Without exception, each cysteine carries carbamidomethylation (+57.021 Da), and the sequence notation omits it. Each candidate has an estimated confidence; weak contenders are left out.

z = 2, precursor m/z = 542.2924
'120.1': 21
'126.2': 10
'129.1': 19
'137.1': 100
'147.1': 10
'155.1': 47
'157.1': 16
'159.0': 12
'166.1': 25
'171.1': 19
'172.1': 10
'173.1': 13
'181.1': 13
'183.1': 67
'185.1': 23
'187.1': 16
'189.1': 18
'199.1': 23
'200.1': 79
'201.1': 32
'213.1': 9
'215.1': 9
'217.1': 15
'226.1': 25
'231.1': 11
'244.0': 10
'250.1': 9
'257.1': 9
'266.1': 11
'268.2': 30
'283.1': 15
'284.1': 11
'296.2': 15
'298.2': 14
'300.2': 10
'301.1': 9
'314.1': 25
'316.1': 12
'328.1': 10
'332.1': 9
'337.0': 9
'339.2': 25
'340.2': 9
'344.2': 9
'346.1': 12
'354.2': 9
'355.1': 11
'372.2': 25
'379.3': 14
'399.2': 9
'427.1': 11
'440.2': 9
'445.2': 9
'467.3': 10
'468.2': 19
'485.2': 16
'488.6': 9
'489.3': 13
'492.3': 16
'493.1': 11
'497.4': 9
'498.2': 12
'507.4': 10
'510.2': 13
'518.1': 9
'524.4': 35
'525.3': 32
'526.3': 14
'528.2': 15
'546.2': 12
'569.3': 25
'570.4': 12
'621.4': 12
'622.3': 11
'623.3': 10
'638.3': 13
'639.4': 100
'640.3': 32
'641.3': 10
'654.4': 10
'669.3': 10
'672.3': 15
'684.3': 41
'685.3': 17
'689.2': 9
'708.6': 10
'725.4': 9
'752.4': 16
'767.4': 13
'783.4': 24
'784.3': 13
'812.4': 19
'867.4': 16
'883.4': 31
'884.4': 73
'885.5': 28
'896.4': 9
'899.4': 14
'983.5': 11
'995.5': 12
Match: AQTVDTEIAK[+8.0142] 99%
Modifications: a heavy SILAC label on K10
Formula: C39[13C]6H78N10[15N]2O18
Calculated mass: 1082.5699 Da
Error: +0.3 ppm
Explained intensity: 36%
Bond coverage: 8 of 9
Protein's organism: Homo sapiens
Matched peaks: y1-H2O = 137.1, y1 = 155.1, b2-NH3 = 183.1, b2 = 200.1, y2 = 226.1, b3-H2O = 283.1, b3 = 301.1, y3 = 339.2, a4 = 372.2, y4 = 468.2, b5-NH3 = 498.2, y5 = 569.3, y5 iso1 = 570.4, y6 = 684.3, y6 iso1 = 685.3, y7 = 783.4, y7 iso1 = 784.3, y8-NH3 = 867.4, y8 = 884.4, y8 iso1 = 885.5, y9-NH3 = 995.5

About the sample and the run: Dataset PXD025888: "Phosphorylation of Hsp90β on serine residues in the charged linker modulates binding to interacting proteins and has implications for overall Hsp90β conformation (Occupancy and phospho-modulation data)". This sample is of Homo sapiens origin. MS used: Orbitrap Fusion. The fragment scans are low resolution (about ±0.5 m/z).